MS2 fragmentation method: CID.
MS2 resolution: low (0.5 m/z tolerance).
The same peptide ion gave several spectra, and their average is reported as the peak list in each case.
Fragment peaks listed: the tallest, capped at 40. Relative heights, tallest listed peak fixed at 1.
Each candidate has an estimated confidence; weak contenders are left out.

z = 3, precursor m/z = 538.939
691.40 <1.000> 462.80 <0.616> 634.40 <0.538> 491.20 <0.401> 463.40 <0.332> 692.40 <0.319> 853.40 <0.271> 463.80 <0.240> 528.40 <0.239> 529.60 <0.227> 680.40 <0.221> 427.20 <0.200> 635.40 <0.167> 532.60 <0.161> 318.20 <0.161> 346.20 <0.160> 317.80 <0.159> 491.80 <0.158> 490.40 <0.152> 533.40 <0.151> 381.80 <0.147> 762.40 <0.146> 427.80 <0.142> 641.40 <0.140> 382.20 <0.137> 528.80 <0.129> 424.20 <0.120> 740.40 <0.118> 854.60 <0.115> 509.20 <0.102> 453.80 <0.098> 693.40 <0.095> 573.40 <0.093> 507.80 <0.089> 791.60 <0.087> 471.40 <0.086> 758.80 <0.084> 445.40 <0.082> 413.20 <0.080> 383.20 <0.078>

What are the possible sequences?
  VELEGPDIAGPEGGFK, 0.99

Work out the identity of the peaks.
y7 at 691.40, b9++ at 462.80, y6 at 634.40, b10++ at 491.20, y7 isotope at 692.40, b8 at 853.40, b5 at 528.40, b8++ at 427.20, y6 isotope at 635.40, y7++ at 346.20, y6++ at 317.80, y8++ at 381.80, y8 at 762.40, b7 at 740.40, b8 isotope at 854.60, b9-H2O++ at 453.80, b4 at 471.40

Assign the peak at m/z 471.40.
Assignment for m/z 471.40: b4, i.e. the first 4 residues (VELE), charge 1+.

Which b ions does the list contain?
b4, b5, b7, b8, b9 and b10.

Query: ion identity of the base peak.
m/z 691.40, ion y7, the last 7 residues (GPEGGFK), charge 1+.

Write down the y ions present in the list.
y6, y7 and y8.